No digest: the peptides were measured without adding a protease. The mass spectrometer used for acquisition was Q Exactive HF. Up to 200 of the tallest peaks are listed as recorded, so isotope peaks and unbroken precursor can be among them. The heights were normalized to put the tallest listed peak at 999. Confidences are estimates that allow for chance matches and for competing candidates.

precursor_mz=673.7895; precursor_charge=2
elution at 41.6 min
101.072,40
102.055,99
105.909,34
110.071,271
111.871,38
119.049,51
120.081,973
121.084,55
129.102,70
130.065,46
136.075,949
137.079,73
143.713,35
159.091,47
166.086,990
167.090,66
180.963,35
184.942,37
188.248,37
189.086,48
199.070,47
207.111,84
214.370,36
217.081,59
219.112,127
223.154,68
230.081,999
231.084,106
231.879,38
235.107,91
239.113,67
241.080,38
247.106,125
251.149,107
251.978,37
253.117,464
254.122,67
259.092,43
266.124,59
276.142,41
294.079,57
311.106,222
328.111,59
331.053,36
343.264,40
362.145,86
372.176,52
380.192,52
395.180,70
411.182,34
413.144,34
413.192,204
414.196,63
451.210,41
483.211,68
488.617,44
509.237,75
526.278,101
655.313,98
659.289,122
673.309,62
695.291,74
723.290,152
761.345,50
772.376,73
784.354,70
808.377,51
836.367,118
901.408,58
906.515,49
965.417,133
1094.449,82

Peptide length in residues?
10 residues.

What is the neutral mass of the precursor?
1345.564 Da, where the mass equals 2 times (m/z − 1.00728).

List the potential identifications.
YM(+15.99)FQHIEESF (prob. 99%)

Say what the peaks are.
y1 at 166.086, y2 at 253.117, y6 at 761.345, b2 at 311.106, b5 at 723.290, b5^2 at 362.145, b6 at 836.367, b7 at 965.417, b7^2 at 483.211, b8 at 1094.449, y2-H2O at 235.107, b2-CH4SO at 247.106, b5-CH4SO at 659.289, b6-CH4SO at 772.376, a5 at 695.291, a6 at 808.377, internal-ES-CO at 189.086, internal-ES-H2O at 199.070, internal-ES at 217.081, internal-HI-CO at 223.154, internal-EE-H2O at 241.080, internal-HI at 251.149, internal-EE at 259.092, internal-QH at 266.124, internal-IEE at 372.176, internal-HIE at 380.192, internal-FQH at 413.192, internal-HIEE at 509.237, internal-FQHI at 526.278, immonium Q at 101.072, immonium E at 102.055, immonium H at 110.071, immonium F at 120.081, immonium Y at 136.075, immonium F iso1 at 121.084, immonium Y iso1 at 137.079, y1 iso1 at 167.090, y2 iso1 at 254.122, internal-FQH iso1 at 414.196

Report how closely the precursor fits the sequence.
Calculation gives m/z 673.7897, hence an error of -0.3 ppm.

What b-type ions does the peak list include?
b2, b5, b6, b7 and b8.